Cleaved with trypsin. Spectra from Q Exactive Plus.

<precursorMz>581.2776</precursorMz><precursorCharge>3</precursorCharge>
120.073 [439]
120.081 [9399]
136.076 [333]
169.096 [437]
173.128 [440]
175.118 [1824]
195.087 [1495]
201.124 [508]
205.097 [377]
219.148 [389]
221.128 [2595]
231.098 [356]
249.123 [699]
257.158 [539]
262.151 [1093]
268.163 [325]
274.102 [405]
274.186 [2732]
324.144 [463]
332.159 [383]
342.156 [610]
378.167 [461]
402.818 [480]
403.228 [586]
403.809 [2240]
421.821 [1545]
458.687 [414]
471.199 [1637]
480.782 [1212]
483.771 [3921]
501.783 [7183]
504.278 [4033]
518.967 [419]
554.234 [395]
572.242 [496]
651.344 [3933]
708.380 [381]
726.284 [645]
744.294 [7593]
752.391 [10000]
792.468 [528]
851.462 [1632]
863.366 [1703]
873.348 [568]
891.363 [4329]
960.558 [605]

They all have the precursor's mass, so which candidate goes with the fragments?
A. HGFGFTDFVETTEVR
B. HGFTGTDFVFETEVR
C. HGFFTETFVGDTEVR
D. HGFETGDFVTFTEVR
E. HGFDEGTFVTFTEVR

D, peptide HGFETGDFVTFTEVR. b and y ions with a match: 6 for A, 7 for B, 6 for C, 13 for D and 11 for E.

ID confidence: 0.99
Fragment ions: y1 at 175.118, y2 at 274.186, y3 at 403.228, y4 at 504.278, y5 at 651.344, y6 at 752.391, y7 at 851.462, b2 at 195.087, b3 at 342.156, b4 at 471.199, b5 at 572.242, b7 at 744.294, b8 at 891.363, y2-NH3 at 257.158, b3-H2O at 324.144, b5-H2O at 554.234, b7-H2O at 726.284, b8-H2O at 873.348, a8 at 863.366, internal VT-CO at 173.128, internal VT at 201.124, internal GF at 205.097, internal TF-CO at 221.128, internal ET at 231.098, internal TF at 249.123, internal TGD at 274.102, internal FET at 378.167, imm F at 120.081